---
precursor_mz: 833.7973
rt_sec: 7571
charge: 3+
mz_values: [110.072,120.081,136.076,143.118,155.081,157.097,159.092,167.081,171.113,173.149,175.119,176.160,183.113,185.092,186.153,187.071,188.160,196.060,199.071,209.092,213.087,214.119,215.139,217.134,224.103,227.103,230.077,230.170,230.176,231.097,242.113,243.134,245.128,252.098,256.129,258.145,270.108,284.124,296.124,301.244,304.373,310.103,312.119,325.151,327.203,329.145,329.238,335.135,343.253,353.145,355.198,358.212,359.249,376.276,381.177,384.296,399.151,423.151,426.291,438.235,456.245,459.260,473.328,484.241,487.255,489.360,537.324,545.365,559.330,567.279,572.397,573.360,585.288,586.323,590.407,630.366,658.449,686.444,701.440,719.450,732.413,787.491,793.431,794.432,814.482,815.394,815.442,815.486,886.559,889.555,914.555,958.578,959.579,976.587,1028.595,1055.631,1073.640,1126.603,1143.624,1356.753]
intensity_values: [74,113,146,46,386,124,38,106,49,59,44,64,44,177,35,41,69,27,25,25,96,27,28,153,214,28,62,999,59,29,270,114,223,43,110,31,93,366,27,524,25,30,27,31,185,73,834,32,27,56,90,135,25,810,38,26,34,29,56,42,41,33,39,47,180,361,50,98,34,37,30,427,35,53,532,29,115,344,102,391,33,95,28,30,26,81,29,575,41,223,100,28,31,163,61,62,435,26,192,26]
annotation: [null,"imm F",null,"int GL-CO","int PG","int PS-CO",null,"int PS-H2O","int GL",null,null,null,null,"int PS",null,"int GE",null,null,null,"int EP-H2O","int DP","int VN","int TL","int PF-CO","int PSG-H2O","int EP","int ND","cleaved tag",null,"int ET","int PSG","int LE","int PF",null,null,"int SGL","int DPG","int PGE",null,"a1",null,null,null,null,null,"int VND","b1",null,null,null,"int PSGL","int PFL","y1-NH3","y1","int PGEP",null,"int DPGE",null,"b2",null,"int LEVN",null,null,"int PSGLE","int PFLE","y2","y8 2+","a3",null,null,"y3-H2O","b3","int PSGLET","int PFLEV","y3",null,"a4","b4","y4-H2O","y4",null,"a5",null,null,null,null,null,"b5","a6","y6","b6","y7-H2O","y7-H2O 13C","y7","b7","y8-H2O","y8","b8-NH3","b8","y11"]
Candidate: [TMT6plex]-VPFLEVNDPGEPSGLETLK[TMT6plex]
Estimated confidence: secure
Mass error: +1.1 ppm
Explained intensity: 86%
Backbone bonds with an ion: 15 of 18
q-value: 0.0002
Measured neutral mass: 2498.370 Da

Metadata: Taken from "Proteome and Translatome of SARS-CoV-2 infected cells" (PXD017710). The sample analysed here came from Homo sapiens. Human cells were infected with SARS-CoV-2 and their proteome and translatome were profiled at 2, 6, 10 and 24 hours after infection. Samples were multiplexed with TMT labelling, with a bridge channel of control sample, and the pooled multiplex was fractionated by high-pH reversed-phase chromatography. Conditions of this sample: run type: fraction series; material: cells; fraction: 4. Protein cleavage by trypsin. How were the spectra acquired? On Q Exactive HF, using HCD.